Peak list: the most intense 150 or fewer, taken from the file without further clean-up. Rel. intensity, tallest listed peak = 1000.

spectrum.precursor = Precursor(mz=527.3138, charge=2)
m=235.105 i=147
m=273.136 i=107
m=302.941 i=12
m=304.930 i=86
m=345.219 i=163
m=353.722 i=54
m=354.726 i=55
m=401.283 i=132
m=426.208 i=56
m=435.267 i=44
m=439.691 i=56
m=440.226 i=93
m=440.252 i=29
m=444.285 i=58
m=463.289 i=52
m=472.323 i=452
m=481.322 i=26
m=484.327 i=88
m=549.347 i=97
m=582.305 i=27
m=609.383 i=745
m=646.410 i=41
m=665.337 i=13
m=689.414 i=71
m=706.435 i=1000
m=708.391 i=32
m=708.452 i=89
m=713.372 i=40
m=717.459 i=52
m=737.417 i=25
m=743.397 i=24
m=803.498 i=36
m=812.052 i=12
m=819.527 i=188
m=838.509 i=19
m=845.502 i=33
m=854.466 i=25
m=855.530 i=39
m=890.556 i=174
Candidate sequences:
1. YALPHAILR | 99%
Elemental formula: C50H80N14O11
Intensity explained: 68%
Bond coverage: 7 of 8
Specificity: one end was not made by the enzyme
Residues the ladder does not order: none
Interpreted peaks:
ion	m/z
b(2)+	235.105
y(6)++	353.722
y(3)+	401.283
int HAIL	435.267
b(8)++	440.252
y(4)+	472.323
b(5)+	582.305
y(5)+	609.383
y(6)-NH3+	689.414
y(6)+	706.435
y(7)+	819.527
y(8)+	890.556

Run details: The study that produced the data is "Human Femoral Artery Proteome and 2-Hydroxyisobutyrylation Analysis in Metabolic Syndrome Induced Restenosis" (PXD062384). The sample comes from Homo sapiens. The proteins were cleaved with trypsin. The spectra were recorded on timsTOF Pro. The peak lists were processed by MaxQuant, which moves fragments of known charge to their 1+ m/z.